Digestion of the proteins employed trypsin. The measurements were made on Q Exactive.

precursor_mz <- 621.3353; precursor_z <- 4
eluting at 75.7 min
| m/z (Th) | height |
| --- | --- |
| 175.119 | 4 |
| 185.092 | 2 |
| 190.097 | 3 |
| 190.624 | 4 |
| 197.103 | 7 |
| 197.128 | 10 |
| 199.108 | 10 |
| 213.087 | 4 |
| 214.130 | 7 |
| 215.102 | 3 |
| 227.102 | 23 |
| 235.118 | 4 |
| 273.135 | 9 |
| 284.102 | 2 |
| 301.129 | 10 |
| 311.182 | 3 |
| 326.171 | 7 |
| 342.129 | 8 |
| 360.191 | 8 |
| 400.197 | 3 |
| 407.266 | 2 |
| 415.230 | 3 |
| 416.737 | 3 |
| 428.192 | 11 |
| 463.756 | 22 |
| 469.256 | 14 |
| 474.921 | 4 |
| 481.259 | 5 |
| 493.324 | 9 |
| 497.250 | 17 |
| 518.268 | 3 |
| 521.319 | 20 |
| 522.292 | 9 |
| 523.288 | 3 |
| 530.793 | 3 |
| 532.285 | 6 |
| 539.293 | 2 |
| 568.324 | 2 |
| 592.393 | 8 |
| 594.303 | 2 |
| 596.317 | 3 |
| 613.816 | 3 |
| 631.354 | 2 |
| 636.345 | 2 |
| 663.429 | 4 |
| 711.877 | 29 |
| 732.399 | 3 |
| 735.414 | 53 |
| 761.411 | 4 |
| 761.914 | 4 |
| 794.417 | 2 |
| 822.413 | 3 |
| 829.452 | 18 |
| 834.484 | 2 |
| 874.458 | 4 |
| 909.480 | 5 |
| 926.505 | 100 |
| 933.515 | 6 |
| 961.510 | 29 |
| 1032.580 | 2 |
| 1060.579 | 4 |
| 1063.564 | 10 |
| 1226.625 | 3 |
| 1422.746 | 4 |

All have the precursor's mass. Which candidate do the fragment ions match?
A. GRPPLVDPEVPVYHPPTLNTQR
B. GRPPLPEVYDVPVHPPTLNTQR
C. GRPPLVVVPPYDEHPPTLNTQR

Option A, GRPPLVDPEVPVYHPPTLNTQR. b and y ions matched to peaks: 26 for A, 13 for B and 13 for C.

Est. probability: 99%
Identified fragments:
m/z 175.119: y1
m/z 185.092: internal-DP-CO
m/z 197.103: b2-NH3
m/z 197.128: internal-VP
m/z 199.108: internal-PT
m/z 213.087: internal-DP
m/z 214.130: b2
m/z 215.102: internal-VD
m/z 227.102: internal-PE
m/z 235.118: internal-HP
m/z 273.135: internal-YH-CO
m/z 301.129: internal-YH
m/z 311.182: b3
m/z 326.171: internal-PEV
m/z 342.129: internal-DPE
m/z 360.191: internal-PVY
m/z 400.197: internal-VYH
m/z 407.266: internal-PPLV
m/z 415.230: y7++
m/z 416.737: b8++
m/z 463.756: y8++
m/z 474.921: y12+++
m/z 481.259: b9++
m/z 493.324: a5
m/z 497.250: internal-PVYH
m/z 518.268: y4
m/z 521.319: b5
m/z 522.292: internal-PPLVD
m/z 523.288: internal-PPTLN
m/z 530.793: b10++
m/z 532.285: y9++
m/z 594.303: internal-PVYHP
m/z 613.816: y10++
m/z 631.354: y5
m/z 711.877: y12++
m/z 732.399: y6
m/z 735.414: b7
m/z 761.411: y13++
m/z 761.914: y13++ 13C
m/z 829.452: y7
m/z 874.458: y15++
m/z 909.480: y8-NH3
m/z 926.505: y8
m/z 933.515: a9
m/z 961.510: b9
m/z 1032.580: a10
m/z 1060.579: b10
m/z 1063.564: y9
m/z 1226.625: y10
m/z 1422.746: y12